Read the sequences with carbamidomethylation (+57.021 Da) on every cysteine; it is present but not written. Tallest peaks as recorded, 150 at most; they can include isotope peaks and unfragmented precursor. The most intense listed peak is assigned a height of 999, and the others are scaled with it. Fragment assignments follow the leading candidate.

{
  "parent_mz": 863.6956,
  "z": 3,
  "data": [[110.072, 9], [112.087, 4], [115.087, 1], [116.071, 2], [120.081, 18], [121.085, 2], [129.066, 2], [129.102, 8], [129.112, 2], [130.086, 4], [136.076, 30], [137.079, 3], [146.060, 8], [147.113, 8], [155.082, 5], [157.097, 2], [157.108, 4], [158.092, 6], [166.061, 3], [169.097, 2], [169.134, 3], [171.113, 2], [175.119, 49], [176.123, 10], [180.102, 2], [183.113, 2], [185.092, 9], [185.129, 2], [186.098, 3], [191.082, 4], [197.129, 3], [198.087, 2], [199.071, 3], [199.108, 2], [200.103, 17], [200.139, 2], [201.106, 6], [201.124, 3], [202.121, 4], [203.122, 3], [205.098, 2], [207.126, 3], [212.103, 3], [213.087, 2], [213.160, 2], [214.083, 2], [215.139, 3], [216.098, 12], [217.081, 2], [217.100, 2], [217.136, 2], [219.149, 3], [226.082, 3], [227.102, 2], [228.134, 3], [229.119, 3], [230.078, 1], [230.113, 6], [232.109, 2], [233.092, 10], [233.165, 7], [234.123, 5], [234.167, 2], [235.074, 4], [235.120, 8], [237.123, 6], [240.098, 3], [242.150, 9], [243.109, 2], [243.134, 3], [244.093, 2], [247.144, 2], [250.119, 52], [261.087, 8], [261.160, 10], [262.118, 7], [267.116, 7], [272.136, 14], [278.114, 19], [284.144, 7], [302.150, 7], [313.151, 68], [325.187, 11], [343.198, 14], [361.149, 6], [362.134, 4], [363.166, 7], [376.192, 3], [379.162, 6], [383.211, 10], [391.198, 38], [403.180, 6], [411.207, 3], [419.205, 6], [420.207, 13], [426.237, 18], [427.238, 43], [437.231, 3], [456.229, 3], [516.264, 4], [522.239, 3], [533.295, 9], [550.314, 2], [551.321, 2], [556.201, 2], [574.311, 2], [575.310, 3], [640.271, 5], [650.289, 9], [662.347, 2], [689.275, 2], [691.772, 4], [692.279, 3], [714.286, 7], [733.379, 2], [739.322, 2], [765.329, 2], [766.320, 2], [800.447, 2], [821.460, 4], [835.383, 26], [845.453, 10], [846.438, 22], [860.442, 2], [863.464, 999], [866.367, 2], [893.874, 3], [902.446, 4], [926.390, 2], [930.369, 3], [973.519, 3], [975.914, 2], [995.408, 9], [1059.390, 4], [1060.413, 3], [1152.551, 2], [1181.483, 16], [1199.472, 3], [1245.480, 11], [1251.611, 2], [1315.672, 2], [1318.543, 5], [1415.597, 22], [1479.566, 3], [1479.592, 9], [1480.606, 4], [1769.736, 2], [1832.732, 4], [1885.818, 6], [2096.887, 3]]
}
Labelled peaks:
m/z 110.072: Imm-H
m/z 112.087: Imm-R-NH3
m/z 120.081: Imm-F
m/z 121.085: Imm-F isotope
m/z 129.112: Imm-R
m/z 136.076: Imm-Y
m/z 137.079: Imm-Y isotope
m/z 157.108: y1-H2O
m/z 158.092: y1-NH3
m/z 175.119: y1
m/z 176.123: y1 isotope
m/z 250.119: a2
m/z 261.087: b2-NH3
m/z 272.136: y2-H2O
m/z 278.114: b2
m/z 361.149: b3-H2O
m/z 362.134: b3-NH3
m/z 363.166: TNF internal
m/z 379.162: b3
m/z 640.271: b5
m/z 650.289: y5-CH4SO
m/z 691.772: y10++
m/z 692.279: y10++ isotope
m/z 714.286: y5
m/z 866.367: y7-CH4SO
m/z 930.369: y7
m/z 995.408: y8-CH4SO
m/z 1059.390: y8
m/z 1181.483: y9-CH4SO
m/z 1199.472: b19-NH3++
m/z 1245.480: y9
m/z 1318.543: y10-CH4SO
m/z 1415.597: y11-CH4SO
m/z 1479.592: y11
m/z 1480.606: y11 isotope
m/z 1832.732: y14-H2O
m/z 1885.818: y15-CH4SO
m/z 2096.887: y16
Sequence: NYTNFVEQNPHWETDW(+3.99)M(+15.99)SDR
Conf.: 85%
Not ruled out: none of these 15%
PTMs: oxidation to kynurenine on W16 and oxidation on M17
Error: -0.5 ppm
Bond coverage: 11 of 19
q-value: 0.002
Residues whose order the peaks leave open: N1-Y2, V6-N9, T14-D15, W16-D19

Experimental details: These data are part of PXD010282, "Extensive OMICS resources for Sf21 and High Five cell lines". Species in the dataset: Spodoptera frugiperda and Trichoplusia ni. Experimental condition: strain: Sf21; material: cells; extract: tryptic peptides, high pH reversed-phase prefractionated; method: MaxQuant Andromeda peak list, HCD FTMS. enzyme=trypsin. These are deconvoluted peaks, so an ion of higher charge, the precursor included, can appear at its 1+ m/z.